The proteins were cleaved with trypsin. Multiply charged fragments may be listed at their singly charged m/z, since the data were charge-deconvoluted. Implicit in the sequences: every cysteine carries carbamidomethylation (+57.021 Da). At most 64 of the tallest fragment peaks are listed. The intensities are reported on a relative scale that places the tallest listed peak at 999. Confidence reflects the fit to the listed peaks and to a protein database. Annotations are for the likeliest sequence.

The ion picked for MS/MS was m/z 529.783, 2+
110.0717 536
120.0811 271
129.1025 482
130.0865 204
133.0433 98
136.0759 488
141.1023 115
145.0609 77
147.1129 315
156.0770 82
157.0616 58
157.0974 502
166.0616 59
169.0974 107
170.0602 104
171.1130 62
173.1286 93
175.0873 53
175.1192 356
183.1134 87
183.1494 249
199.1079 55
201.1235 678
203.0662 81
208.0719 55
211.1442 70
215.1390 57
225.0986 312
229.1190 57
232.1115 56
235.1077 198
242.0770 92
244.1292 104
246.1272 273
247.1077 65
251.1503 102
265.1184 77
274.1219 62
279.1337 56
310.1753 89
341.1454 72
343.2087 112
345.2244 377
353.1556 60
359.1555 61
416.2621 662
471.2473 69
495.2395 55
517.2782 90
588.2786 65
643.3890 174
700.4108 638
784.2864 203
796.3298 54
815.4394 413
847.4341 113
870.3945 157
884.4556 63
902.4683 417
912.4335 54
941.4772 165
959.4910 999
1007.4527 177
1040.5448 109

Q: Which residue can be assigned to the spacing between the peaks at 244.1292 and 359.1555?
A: Peak-to-peak difference 115.0263; matches aspartate (D), residue mass 115.0269.

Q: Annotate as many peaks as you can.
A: 175.1192 (y1), 345.2244 (y3), 416.2621 (y4), 643.3890 (y6), 700.4108 (y7), 815.4394 (y8), 902.4683 (y9), 959.4910 (y10), 157.0974 (b2), 244.1292 (b3), 359.1555 (b4), 884.4556 (b10), 941.4772 (y10-H2O), 471.2473 (y10-H2O²⁺), 341.1454 (b4-H2O), 129.1025 (a2), 145.0609 (internal GS), 171.1130 (internal GL), 203.0662 (internal SD)

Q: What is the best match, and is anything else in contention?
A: VGSDGNLAGLR
Confidence: 0.99
Not ruled out: none close

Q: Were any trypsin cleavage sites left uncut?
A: No missed sites.

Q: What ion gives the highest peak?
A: m/z 959.4910 represents y10, namely the last 10 residues (GSDGNLAGLR), charge 1+.

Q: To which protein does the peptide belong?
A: Chromatin target of PRMT1 protein-like isoform X1 (LOC118278107, A0A9R0DH43, Spodoptera frugiperda), residues 85 to 95; it is shared, with other genes numbering 1.

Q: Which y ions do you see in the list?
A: y1, y3, y4, y6, y7, y8, y9 and y10.